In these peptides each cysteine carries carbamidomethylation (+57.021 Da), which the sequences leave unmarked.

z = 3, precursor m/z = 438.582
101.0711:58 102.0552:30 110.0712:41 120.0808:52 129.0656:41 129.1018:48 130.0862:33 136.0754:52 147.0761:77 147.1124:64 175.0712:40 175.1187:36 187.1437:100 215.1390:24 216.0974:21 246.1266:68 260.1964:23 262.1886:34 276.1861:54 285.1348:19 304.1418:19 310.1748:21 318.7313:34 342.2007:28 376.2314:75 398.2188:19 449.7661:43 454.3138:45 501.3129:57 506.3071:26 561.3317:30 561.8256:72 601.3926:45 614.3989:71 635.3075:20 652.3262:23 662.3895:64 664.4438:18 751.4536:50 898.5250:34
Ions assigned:
* 175.1187 = y1
* 501.3129 = y4
* 614.3989 = y5
* 751.4536 = y6
* 376.2314 = y6^2
* 898.5250 = y7
* 449.7661 = y7^2
* 506.3071 = y8^2
* 175.0712 = b2
* 561.8256 = y9-NH3^2
* 147.0761 = a2
* 216.0974 = internal SQ
* 285.1348 = internal FH
* 398.2188 = internal LFH
* 101.0711 = immonium Q
* 110.0712 = immonium H
* 120.0808 = immonium F
Peptide call: SSQLFHLNLVR
Estimated confidence: very high
Mods: none
Theoretical neutral mass: 1312.7252 Da
Bonds covered: 7 of 10
From protein: Transmembrane protein 53 (100122957, A0A7M7ISZ8)
Position in protein: 236-246
Precursor neutral mass: 1312.724 Da

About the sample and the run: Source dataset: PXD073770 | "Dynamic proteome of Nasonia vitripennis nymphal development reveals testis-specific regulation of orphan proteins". Source species: Nasonia vitripennis. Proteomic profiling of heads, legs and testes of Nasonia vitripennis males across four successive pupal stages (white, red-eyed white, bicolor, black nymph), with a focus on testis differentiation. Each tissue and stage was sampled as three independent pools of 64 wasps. Protein cleavage by trypsin. Tandem mass spectra were obtained on Q Exactive HF.